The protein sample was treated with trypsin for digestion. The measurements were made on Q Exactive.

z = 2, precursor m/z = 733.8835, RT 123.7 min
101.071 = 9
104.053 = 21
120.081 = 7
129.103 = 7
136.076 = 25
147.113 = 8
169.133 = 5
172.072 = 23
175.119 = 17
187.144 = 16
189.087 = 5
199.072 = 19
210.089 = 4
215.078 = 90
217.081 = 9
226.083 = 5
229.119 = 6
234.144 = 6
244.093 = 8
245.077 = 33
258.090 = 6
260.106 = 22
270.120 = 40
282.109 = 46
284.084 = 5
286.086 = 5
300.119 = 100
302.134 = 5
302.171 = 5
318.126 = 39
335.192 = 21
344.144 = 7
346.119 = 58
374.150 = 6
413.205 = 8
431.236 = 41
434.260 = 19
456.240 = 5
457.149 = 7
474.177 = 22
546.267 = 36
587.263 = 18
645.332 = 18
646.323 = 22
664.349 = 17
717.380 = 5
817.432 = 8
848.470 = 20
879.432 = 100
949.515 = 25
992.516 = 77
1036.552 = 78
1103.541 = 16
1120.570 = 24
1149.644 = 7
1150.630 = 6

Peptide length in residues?
Residues: 14.

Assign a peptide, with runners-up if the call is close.
DTTISTLATEVTSK
ID confidence: 99%

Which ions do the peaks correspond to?
mz,ion
129.10,y1-H2O
147.11,y1
189.09,a2
199.07,b2-H2O
217.08,b2
234.14,y2
300.12,b3-H2O
302.13,internal ATE
302.17,internal TIS
318.13,b3
335.19,y3
413.21,b4-H2O
434.26,y4
664.35,y6
717.38,y7-H2O
848.47,y8
949.52,y9
1036.55,y10
1149.64,y11

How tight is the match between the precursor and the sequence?
Calculated m/z: 733.8829; error: +0.9 ppm.

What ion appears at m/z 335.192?
m/z 335.192 is labelled y3, which refers to the last 3 residues (TSK), charge 1+.

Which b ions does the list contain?
b2 and b3.

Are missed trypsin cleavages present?
No site was missed.